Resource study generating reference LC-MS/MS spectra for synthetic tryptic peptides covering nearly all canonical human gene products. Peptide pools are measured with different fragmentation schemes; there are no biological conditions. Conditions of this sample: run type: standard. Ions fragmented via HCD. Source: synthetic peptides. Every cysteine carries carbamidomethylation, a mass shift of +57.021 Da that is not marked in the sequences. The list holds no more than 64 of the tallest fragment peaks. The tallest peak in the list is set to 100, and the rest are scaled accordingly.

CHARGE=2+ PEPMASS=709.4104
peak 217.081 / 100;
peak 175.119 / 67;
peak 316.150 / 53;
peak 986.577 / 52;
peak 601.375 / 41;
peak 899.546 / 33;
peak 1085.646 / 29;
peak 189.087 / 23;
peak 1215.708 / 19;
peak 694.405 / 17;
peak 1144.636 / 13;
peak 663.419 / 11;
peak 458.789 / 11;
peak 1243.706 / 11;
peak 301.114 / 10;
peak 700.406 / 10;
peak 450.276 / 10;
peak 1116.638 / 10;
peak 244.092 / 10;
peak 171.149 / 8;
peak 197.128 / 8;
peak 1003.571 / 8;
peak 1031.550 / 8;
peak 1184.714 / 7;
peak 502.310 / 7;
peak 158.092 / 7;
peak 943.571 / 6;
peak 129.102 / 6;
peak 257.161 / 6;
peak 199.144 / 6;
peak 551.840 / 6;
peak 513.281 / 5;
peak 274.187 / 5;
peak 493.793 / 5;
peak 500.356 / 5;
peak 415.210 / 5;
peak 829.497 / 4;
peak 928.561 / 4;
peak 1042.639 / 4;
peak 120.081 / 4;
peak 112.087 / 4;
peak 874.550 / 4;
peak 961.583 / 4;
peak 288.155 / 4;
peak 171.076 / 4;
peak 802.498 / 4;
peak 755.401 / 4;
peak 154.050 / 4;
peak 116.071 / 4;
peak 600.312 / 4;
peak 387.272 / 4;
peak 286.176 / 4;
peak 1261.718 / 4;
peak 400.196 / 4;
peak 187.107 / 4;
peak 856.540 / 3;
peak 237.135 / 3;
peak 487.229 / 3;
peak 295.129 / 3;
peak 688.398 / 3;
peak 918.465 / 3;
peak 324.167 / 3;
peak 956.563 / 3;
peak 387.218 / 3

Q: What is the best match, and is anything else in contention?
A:
- SEVVSPRYLLVR	99%

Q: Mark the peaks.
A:
| m/z | ion |
|---|---|
| 175.119 | y1 |
| 274.187 | y2 |
| 387.272 | y3 |
| 500.356 | y4 |
| 663.419 | y5 |
| 458.789 | y7++ |
| 502.310 | y8++ |
| 551.840 | y9++ |
| 601.375 | y10++ |
| 217.081 | b2 |
| 316.150 | b3 |
| 755.401 | b7 |
| 918.465 | b8 |
| 1031.550 | b9 |
| 1144.636 | b10 |
| 1243.706 | b11 |
| 158.092 | y1-NH3 |
| 257.161 | y2-NH3 |
| 802.498 | y6-NH3 |
| 899.546 | y7-NH3 |
| 450.276 | y7-NH3++ |
| 986.577 | y8-NH3 |
| 493.793 | y8-NH3++ |
| 1085.646 | y9-NH3 |
| 1184.714 | y10-NH3 |
| 189.087 | a2 |
| 288.155 | a3 |
| 1116.638 | a10 |
| 1215.708 | a11 |
| 700.406 | prec-H2O++ |
| 171.149 | int. VV-CO |
| 187.107 | int. VS |
| 199.144 | int. VV |
| 286.176 | int. VVS |
| 112.087 | imm. R-NH3 |

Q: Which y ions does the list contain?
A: y1, y2, y3, y4, y5, y7, y8, y9 and y10.

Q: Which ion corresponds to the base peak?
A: m/z 217.081 is assigned as b2, that is, the first 2 residues (SE), charge 1+.